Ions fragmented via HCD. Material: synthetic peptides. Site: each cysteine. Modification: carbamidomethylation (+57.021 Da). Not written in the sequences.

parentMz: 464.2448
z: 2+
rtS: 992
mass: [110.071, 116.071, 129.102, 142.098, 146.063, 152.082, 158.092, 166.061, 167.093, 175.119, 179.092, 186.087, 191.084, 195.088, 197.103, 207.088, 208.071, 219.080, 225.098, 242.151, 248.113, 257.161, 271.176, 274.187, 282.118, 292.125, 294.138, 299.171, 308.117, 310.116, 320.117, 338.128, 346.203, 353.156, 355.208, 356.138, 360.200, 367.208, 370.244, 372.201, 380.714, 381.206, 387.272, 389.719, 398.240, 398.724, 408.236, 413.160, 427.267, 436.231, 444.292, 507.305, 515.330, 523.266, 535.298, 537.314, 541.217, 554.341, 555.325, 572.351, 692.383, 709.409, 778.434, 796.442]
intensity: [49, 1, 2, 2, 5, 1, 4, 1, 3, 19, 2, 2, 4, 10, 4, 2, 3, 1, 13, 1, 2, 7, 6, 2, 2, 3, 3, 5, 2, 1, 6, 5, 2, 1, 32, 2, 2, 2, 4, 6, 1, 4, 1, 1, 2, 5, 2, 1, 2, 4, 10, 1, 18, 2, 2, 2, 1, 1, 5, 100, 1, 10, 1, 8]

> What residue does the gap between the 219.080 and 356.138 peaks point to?
A gap of 137.058 fits histidine (H), residue mass 137.059.

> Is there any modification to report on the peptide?
None.

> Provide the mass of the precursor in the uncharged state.
By the relation M = (m/z − 1.00728) × 2, M is 926.475 Da.

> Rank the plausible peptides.
MSHGAGLVR
Assignment confidence: 99%
Runners-up: none found

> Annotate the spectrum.
Imm-H	110.071
y1-NH3	158.092
int. HG-CO	167.093
y1	175.119
int. GAG	186.087
a2	191.084
int. HG	195.088
int. SH-CO	197.103
int. SH-H2O	207.088
b2	219.080
int. SH	225.098
int. AGL	242.151
y2-NH3	257.161
y2	274.187
int. SHG	282.118
int. GAGL	299.171
b3-H2O	338.128
int. SHGA	353.156
y7 2+	355.208
b3	356.138
y3-NH3	370.244
y3	387.272
y8-H2O 2+	389.719
y8 2+	398.724
b4	413.160
y4-NH3	427.267
y4	444.292
y5	515.330
b6	541.217
y6-NH3	555.325
y6	572.351
y7-NH3	692.383
y7	709.409
y8-H2O	778.434
y8	796.442

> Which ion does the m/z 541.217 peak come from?
For m/z 541.217, the assignment is b6: the first 6 residues (MSHGAG), charge 1+.

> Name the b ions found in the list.
b2, b3, b4 and b6.